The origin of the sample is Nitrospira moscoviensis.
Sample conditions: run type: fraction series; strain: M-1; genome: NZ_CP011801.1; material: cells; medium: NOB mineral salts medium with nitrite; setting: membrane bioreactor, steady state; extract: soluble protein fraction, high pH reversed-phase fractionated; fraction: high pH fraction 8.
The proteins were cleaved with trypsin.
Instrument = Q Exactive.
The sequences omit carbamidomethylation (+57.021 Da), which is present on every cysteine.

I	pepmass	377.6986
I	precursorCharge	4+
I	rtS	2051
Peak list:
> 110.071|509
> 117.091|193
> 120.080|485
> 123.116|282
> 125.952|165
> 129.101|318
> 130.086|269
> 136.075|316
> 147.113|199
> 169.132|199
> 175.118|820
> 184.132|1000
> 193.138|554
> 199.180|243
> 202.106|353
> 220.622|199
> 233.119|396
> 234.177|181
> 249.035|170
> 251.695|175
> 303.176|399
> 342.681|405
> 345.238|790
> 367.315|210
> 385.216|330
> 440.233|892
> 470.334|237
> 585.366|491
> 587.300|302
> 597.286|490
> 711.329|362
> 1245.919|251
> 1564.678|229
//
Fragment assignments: 440.233: y3, 175.118: y1, 110.071: Imm-H, 120.080: Imm-F, 342.681: y5^2, 303.176: y2, 385.216: LRD internal, 587.300: y4, 199.180: a2, 220.622: y3^2
ID: LLRDPDNPFHQR - 90%
Elemental formula: C66H102N22O19
Error: -2.6 ppm
Bonds covered: 5 of 11
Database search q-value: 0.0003
Protein match: Cytochrome bd oxidase, subunit I (NITMOv2_2988, A0A0K2GEL5)
Position in protein: 204-215
Taxon: Nitrospira moscoviensis
Neutral mass: 1506.765 Da